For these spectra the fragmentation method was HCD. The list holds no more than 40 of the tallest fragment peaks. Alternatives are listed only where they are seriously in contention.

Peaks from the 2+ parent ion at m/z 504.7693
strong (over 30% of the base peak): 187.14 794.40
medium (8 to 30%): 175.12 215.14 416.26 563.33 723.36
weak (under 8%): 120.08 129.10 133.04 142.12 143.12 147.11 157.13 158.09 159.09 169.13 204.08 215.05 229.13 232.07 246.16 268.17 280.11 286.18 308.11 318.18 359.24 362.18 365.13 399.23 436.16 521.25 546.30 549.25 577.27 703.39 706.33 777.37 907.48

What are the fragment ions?
175.12 is y1, 246.16 is y2, 359.24 is y3, 416.26 is y4, 563.33 is y5, 723.36 is y6, 362.18 is y6(2+), 794.40 is y7, 907.48 is y8, 215.14 is b2, 286.18 is b3, 158.09 is y1-NH3, 229.13 is y2-NH3, 399.23 is y4-NH3, 546.30 is y5-NH3, 706.33 is y6-NH3, 777.37 is y7-NH3, 268.17 is b3-H2O, 187.14 is a2, 204.08 is internal-AC[+57.0215]-CO, 232.07 is internal-AC[+57.0215], 280.11 is internal-C[+57.0215]F-CO, 308.11 is internal-C[+57.0215]F, 318.18 is internal-FGL, 365.13 is internal-C[+57.0215]FG, 436.16 is internal-AC[+57.0215]FG, 120.08 is F immonium, 133.04 is C(cam) immonium

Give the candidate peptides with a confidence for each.
TLAC[+57.0215]FGLAR
ID confidence: firm, 99%